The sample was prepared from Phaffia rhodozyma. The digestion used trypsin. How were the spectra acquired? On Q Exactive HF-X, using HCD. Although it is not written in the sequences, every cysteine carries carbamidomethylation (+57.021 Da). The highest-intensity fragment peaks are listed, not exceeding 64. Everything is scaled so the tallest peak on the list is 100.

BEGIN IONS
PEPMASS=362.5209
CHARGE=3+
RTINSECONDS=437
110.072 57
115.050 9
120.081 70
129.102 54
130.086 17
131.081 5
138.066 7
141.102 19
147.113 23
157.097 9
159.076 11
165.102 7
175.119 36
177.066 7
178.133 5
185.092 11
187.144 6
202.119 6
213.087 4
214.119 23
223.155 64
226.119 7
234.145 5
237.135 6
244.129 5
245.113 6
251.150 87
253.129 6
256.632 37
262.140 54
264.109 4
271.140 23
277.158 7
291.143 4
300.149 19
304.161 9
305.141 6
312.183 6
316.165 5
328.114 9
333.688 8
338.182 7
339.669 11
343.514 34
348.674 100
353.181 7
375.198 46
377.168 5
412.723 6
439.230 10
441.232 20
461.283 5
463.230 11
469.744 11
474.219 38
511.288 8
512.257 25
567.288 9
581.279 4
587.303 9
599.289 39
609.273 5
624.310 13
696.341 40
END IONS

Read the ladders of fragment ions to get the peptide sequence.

The precursor appears at m/z 362.5209 with charge 3+; its neutral mass is 1084.541 Da.

y series from the C-terminal end, starting value H2O + H+ (19.018):
y1 175.119: +156.101 = R
y2 304.161: +129.042 = E
y3 375.198: +71.037 = A
y4 512.257: +137.059 = H
y5 599.289: +87.032 = S
y6 696.341: +97.052 = P
Delta (MH+ - last y): 389.21 = an unresolved gap

The steps fix [389.21 Da]PSHAER, where a mass stands for residues that they leave open.

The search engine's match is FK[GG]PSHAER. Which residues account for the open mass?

FK[GG] weighs 389.206, for the gap of 389.21.
Total: 1084.541 Da calculated, 1084.541 Da from the precursor.

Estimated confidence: very strong
Identified fragments: 110.07 [imm H], 120.08 [imm F], 157.10 [int(PS-CO)], 175.12 [y1], 185.09 [int(PS)], 256.63 [y4²⁺], 291.14 [y5-H2O²⁺], 300.15 [y5²⁺], 304.16 [y2], 339.67 [y6-H2O²⁺], 348.67 [y6²⁺], 375.20 [y3], 469.74 [y7²⁺], 512.26 [y4], 581.28 [y5-H2O], 599.29 [y5], 696.34 [y6]